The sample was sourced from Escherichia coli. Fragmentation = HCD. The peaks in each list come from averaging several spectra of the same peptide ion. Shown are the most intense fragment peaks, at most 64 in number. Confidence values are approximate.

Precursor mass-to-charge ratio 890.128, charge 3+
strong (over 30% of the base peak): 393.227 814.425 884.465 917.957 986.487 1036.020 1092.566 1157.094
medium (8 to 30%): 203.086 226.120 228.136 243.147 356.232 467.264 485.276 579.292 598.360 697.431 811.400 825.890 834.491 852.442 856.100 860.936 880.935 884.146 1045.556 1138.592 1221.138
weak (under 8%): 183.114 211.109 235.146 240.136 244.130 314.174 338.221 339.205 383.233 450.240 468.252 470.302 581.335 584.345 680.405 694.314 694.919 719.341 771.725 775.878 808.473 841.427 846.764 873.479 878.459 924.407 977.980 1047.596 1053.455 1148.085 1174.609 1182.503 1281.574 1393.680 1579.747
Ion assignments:
y3	393.227
y5	579.292
y6	694.314
y8	924.407
y9	1053.455
y10	1182.503
y11	1281.574
y12(2+)	719.341
y13(2+)	775.878
y14(2+)	811.400
y15(2+)	860.936
y16(2+)	917.957
y17(2+)	986.487
y18(2+)	1036.020
y19(2+)	1092.566
y20(2+)	1157.094
y20(3+)	771.725
y21(2+)	1221.138
y21(3+)	814.425
y22(3+)	852.442
b2	228.136
b3	356.232
b4	485.276
b5	598.360
b6	697.431
b7	834.491
b9	1047.596
b14(2+)	808.473
b18(2+)	1045.556
b20(2+)	1138.592
y17-NH3(2+)	977.980
y20-H2O(2+)	1148.085
b2-NH3	211.109
b3-H2O	338.221
b3-NH3	339.205
b4-H2O	467.264
b4-NH3	468.252
b5-NH3	581.335
b6-NH3	680.405
p-NH3(3+)	884.465
NK internal	243.147
KELV internal	470.302
Interpretation: LNKELVHNVALRVEETEDADAFR, probability 99%
Calculated mass: 2667.3616 Da
Intensity explained: 84%
Backbone bonds with an ion: 18 of 22
Source protein: Large ribosomal subunit assembly factor BipA (bipA, P0DTT0)
Organism: Escherichia coli
Order not shown by the fragments: T16-E17, A19-D20, A21-R23